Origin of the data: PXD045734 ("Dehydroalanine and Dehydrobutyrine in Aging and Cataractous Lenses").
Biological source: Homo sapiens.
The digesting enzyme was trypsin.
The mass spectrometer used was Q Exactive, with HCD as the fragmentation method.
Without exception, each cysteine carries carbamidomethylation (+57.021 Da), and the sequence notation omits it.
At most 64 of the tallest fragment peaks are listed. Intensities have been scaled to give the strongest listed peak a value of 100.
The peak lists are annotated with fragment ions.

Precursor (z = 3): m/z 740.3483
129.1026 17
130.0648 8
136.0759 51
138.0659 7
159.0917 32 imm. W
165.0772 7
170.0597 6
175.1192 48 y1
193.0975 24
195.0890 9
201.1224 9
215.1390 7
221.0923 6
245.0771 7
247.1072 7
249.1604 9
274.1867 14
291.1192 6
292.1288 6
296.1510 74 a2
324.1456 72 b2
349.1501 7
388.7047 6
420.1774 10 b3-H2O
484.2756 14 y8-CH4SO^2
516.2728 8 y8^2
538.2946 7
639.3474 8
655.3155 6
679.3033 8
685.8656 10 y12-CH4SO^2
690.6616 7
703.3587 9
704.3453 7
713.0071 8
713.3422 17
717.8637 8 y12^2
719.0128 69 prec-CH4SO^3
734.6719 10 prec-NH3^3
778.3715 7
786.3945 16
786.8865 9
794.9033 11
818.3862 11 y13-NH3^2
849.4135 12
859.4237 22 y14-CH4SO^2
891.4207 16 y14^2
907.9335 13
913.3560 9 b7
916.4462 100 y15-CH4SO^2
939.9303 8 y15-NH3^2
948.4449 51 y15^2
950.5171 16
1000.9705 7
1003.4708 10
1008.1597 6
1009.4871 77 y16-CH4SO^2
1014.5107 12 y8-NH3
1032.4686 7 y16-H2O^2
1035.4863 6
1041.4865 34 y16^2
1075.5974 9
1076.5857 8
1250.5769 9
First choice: HWNEW(+31.99)GAFQPQM(+15.99)QSLRR
Confidence: doubtful, 35%